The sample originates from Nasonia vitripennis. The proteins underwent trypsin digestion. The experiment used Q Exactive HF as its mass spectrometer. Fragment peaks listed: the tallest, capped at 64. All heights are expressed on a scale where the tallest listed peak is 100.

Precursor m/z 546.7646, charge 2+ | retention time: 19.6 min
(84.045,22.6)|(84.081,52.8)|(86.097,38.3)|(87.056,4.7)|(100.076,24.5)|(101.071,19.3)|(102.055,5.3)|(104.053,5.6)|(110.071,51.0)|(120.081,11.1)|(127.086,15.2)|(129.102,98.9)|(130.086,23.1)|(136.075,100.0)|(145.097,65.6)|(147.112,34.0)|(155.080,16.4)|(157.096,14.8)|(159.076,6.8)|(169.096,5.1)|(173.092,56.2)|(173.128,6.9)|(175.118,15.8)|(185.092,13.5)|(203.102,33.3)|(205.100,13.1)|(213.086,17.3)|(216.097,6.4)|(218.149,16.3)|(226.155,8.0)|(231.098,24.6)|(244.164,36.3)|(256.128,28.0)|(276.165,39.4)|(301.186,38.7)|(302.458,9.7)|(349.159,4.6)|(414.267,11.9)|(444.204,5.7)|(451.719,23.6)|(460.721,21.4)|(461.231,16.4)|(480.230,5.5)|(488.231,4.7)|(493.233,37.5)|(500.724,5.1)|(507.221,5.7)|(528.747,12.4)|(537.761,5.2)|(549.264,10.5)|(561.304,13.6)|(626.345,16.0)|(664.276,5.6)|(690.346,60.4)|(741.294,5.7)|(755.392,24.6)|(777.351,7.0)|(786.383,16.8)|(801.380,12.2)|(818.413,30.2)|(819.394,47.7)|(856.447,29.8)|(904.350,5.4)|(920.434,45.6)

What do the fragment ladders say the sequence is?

The precursor, m/z 546.7646 with charge state 2+, has neutral mass 1091.515 Da.

With water plus a proton (19.018) as the starting point, the y ladder from the C-terminus reads:
y1 147.112: +128.094 = K
y2 244.164: +97.052 = P
y3 301.186: +57.022 = G
y4 414.267: +113.081 = L/I
y5 561.304: +147.037 = M(+15.99)
y6 690.346: +129.042 = E
y7 819.394: +129.048 = E
y8 920.434: +101.040 = T
Whole peptide (MH+) minus the last y ion: 172.09 = maybe A + T; order not shown

Putting the steps together: [172.09]TEEM[+15.9949]LGPK. This is not a full sequence. Each L may be isoleucine.

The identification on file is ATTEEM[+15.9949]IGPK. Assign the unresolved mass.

The gap of 172.09 is AT, calculated 172.085.
Peptide mass: 1091.517 Da (calculated).

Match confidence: near certain
Fragment ions:
147.112: y1
244.164: y2
301.186: y3
414.267: y4
561.304: y5
690.346: y6
819.394: y7
920.434: y8
460.721: y8²⁺
173.092: b2
129.102: y1-H2O
130.086: y1-NH3
226.155: y2-H2O
626.345: y6-CH4SO
755.392: y7-CH4SO
801.380: y7-H2O
451.719: y8-H2O²⁺
155.080: b2-H2O
256.128: b3-H2O
145.097: a2
537.761: p-H2O²⁺
84.045: imm(E-H2O)
84.081: imm(K-NH3)
86.097: imm(L/I)
102.055: imm(E)
104.053: imm(M)